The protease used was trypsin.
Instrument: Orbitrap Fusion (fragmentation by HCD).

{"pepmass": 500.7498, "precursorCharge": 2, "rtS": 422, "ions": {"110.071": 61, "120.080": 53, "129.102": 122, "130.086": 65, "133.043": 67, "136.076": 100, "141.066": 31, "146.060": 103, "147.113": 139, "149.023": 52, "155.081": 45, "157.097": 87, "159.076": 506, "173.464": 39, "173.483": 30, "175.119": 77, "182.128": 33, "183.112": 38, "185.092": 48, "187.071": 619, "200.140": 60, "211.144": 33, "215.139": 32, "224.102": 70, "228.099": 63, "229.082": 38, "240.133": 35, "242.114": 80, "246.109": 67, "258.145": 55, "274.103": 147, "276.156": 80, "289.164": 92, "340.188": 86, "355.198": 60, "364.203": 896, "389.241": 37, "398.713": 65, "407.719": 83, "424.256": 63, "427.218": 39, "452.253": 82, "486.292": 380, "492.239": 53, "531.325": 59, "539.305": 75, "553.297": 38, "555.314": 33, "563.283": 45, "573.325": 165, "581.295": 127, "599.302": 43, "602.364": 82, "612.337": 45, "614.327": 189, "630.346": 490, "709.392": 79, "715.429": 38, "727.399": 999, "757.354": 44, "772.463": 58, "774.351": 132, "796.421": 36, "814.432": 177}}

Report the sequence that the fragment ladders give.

For precursor m/z 500.7498 and charge 2+: neutral mass 999.485 Da.

Start at 19.018 (water plus a proton) and follow the y series from the C-terminus:
y1 147.113: +128.095 = K
y2 276.156: +129.043 = E
y3 389.241: +113.085 = L/I
y4 486.292: +97.051 = P
y5 573.325: +87.033 = S
y6 630.346: +57.021 = G
y7 727.399: +97.053 = P
y8 814.432: +87.033 = S
Beyond the last y ion, up to the whole peptide (MH+): 186.06 = a gap consistent with W, or A + D, or E + G

From a start of one proton (1.007), the b ions read from the N-terminal end:
b? 187.071: +186.064 = a gap consistent with W, or A + D, or E + G
b? 274.103: +87.032 = S

These steps get as far as [186.064]SPGSPLEK, leaving the gaps open. Mass does not tell L from I, so L stands for either.

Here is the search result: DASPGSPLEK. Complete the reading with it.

186.064: DA, 186.064 by calculation
Peptide mass: 999.487 Da (calculated).

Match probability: 99%
Peaks accounted for: y1-H2O 129.10, y1-NH3 130.09, y1 147.11, internal PG 155.08, internal SP-CO 157.10, a2 159.08, internal SP 185.09, b2 187.07, internal PL 211.14, internal SPG-H2O 224.10, internal SPG 242.11, a3 246.11, y2-H2O 258.15, b3 274.10, y2 276.16, internal PLE 340.19, y7-H2O++ 355.20, y7++ 364.20, y3 389.24, y8-H2O++ 398.71, y8++ 407.72, internal SPLE 427.22, internal PGSPL 452.25, y4 486.29, prec-NH3++ 492.24, y5-H2O 555.31, y5 573.33, internal PGSPLE 581.30, y6-H2O 612.34, y6 630.35, y7-H2O 709.39, y7 727.40, y8-H2O 796.42, y8 814.43